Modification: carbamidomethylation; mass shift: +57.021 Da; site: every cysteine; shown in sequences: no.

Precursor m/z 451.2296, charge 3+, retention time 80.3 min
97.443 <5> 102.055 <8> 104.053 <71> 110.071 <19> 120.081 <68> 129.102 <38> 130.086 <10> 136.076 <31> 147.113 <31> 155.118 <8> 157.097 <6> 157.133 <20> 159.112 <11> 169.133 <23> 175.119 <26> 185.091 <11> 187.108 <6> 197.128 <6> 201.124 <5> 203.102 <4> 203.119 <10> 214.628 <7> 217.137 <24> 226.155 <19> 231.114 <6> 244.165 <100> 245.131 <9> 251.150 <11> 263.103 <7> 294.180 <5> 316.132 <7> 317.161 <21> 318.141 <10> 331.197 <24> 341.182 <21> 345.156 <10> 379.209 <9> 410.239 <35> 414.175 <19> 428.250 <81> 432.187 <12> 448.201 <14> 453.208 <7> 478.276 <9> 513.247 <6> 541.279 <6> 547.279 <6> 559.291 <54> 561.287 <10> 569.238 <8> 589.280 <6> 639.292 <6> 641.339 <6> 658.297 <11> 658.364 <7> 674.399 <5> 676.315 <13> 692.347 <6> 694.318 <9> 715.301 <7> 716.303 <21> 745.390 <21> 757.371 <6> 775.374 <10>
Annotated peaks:
244.17	y2+
428.25	y4+
104.05	immonium M
120.08	immonium F
559.29	y5+
129.10	y1-H2O+
410.24	y4-H2O+
147.11	y1+
217.14	a2+
331.20	y3+
745.39	y7+
226.16	y2-H2O+
676.32	b6-H2O+
159.11	internal-SV-CO
185.09	internal-PS
130.09	y1-NH3+
203.12	internal-VM-CO
775.37	b7-H2O+
245.13	b2+
694.32	b6+
658.36	y6+
214.63	y4++
316.13	internal-MPS
187.11	internal-SV
589.28	b5-H2O+
231.11	internal-VM
157.10	y3-H2O++
541.28	y5-H2O+
Matches:
1) IMNTFSVMPSPK: 0.99
Molecular formula: C60H98N14O17S2; Theoretical neutral mass: 1350.6676 Da; Mass error: -0.4 ppm; Intensity explained: 63%; Backbone bonds with an ion: 8 of 11; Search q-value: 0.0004; Neutral mass: 1350.667 Da; Order not fixed by the main ion series: I1-M2, N3-F5

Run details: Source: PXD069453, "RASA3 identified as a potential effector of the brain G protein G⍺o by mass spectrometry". The sample originates from Mus musculus. Sample conditions: material: whole brain lysate immunoprecipitate; treatment: anti-Gαo IP, GTPγS; dose: 100 µM nucleotide; extract: gel plug in-gel tryptic digest. Peptides were produced with trypsin as the protease. Instrument = Q Exactive Plus; fragmentation = HCD.